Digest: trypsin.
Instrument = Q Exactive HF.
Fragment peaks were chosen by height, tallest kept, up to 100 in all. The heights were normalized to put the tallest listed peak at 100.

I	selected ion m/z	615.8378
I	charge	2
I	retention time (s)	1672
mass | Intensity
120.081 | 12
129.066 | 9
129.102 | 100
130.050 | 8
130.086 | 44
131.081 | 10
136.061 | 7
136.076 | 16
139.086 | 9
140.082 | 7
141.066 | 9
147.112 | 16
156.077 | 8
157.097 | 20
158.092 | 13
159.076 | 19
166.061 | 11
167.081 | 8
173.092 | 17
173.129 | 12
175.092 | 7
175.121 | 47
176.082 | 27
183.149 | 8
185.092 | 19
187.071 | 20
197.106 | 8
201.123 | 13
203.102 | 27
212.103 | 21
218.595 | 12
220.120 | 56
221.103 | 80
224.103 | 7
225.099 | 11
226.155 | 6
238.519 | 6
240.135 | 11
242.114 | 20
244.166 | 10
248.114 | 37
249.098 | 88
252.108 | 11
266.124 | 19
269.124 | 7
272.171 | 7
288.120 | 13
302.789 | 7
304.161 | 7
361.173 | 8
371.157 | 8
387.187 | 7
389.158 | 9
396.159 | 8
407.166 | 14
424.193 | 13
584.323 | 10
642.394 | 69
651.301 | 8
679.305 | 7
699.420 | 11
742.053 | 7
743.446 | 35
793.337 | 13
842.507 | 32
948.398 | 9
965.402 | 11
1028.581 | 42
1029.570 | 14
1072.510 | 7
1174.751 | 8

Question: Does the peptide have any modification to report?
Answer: No.

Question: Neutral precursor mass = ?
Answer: 1229.661 Da, i.e. (m/z − 1.00728) × 2.

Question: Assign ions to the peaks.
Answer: {"158.092": "y1-NH3", "175.121": "y1", "185.092": "b2-H2O", "203.102": "b2", "242.114": "b3-H2O", "288.120": "internal TGE", "304.161": "y2", "371.157": "b4-H2O", "387.187": "internal TGEV", "642.394": "y5", "743.446": "y6", "842.507": "y7", "1028.581": "y9"}

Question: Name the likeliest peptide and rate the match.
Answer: TTGEVTPLKER
Conf.: firm